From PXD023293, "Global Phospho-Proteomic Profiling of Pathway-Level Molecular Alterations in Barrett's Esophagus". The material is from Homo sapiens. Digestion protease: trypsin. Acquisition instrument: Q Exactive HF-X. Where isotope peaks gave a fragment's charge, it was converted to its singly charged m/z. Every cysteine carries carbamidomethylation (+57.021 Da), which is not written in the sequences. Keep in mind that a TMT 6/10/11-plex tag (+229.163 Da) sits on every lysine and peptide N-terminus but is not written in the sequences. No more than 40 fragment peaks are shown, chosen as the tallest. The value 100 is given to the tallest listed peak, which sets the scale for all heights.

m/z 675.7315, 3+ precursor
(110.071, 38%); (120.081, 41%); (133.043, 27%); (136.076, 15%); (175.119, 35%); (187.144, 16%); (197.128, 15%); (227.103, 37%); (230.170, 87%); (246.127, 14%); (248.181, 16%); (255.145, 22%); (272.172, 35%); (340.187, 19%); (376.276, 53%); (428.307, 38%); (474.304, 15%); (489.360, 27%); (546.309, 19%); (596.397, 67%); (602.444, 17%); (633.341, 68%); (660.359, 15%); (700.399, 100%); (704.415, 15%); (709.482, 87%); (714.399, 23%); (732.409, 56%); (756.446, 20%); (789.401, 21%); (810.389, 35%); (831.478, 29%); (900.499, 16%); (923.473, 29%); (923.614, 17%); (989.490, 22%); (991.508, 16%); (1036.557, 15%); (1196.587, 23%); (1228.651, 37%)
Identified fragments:
- 175.119: y1
- 474.304: y4
- 700.399: y6
- 989.490: y9
- 428.307: b2
- 596.397: b4
- 709.482: b5
- 923.614: b7
- 340.187: int(PEI)
- 230.170: intact tag
Match: VVPALITLSSDPEISVR (prob. 99%)
Chemical formula: C88[13C]4H158N21[15N]O28
Bonds covered: 8 of 16
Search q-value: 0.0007
Source protein: Isoform 2 of RAB11-binding protein RELCH (RELCH, Q9P260-2)
Residues: 1038-1054
Taxon: Homo sapiens